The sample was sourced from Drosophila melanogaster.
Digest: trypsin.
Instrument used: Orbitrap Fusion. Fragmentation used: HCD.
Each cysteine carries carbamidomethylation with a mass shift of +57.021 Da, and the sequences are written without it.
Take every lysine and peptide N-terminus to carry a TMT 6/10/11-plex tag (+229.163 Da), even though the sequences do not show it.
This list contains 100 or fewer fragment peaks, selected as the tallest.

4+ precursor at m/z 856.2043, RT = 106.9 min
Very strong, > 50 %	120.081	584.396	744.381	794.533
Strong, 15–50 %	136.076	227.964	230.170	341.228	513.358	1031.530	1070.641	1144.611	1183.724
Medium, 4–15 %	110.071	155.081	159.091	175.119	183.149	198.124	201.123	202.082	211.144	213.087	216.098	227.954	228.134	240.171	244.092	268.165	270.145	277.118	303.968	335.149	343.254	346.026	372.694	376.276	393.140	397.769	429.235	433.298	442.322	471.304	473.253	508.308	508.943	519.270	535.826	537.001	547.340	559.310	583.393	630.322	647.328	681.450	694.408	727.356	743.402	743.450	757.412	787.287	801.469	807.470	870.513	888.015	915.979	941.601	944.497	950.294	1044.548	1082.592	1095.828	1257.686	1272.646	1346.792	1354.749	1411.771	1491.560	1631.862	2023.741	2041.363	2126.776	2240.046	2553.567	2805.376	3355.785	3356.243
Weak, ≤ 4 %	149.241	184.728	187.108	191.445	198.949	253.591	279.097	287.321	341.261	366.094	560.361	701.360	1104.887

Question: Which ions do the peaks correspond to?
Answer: 175.119 y1 +R | 335.149 y2 +C | 519.270 y4 +AL | 647.328 y5 +Q | 744.381 y6 +P | 372.694 y6++ | 429.235 y7++ +L | 944.497 y8 +S | 1031.530 y9 +S | 1144.611 y10 +I | 1257.686 y11 +I | 1354.749 y12 +P | 1411.771 y13 +G | 1631.862 y15 +GY | 343.254 b1 +L | 442.322 b2 +V | 513.358 b3 +A | 584.396 b4 +A | 681.450 b5 +P | 794.533 b6 +L | 941.601 b7 +F | 1070.641 b8 +E | 1183.724 b9 +L | 1346.792 b10 +Y | 727.356 y6-NH3 | 155.081 internal GP | 183.149 internal PL-CO | 201.123 internal IS | 202.082 internal NS | 211.144 internal PL | 216.098 internal SQ | 268.165 internal GPI | 277.118 internal FE | 279.097 internal YD | 393.140 internal YDN | 120.081 imm F | 136.076 imm Y | 230.170 intact tag

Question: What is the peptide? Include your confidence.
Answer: LVAAPLFELYDNSQGYGPIISSLPQALCR, probability 99%